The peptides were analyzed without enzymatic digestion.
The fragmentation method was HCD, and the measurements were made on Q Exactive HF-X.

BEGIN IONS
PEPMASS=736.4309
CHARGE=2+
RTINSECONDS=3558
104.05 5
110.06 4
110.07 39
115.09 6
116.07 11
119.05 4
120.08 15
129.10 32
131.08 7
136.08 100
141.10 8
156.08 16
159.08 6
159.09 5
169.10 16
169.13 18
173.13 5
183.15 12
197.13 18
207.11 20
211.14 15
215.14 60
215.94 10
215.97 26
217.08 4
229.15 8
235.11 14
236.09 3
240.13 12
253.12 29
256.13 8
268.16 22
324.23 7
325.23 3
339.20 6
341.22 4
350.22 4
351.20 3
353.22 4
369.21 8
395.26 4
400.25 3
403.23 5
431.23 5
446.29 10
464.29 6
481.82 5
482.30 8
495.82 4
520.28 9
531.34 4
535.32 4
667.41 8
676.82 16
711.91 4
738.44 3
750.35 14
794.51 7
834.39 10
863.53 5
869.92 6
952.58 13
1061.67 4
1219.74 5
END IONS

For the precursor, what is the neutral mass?
It comes to 1470.847 Da, via (m/z − 1.00728) × 2.

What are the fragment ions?
253.12,y2 +YA
520.28,y5 +PVA
159.08,b2 +SA
256.13,b3 +P
369.21,b4 +L
482.30,b5 +I
341.22,b7²⁺ +AK
952.58,b10 +TVA
1219.74,b13 +PVA
235.11,y2-H2O
351.20,b4-H2O
464.29,b5-H2O
535.32,b6-H2O
863.53,b9-H2O
131.08,a2
268.16,int VAP
324.23,int PLI
339.20,int APVA
395.26,int APLI
400.25,int AKTV
431.23,int PVAY
136.08,immonium Y

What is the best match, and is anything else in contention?
SAPLIAKTVAPVAYA, 0.99

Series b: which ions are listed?
b2, b3, b4, b5, b7, b10 and b13.

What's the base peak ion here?
For m/z 136.08, the assignment is immonium Y: the immonium ion of tyrosine.

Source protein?
Larval cuticle protein A2B (HERILL_LOCUS7062, A0A7R8YTZ7), residues 160 to 174.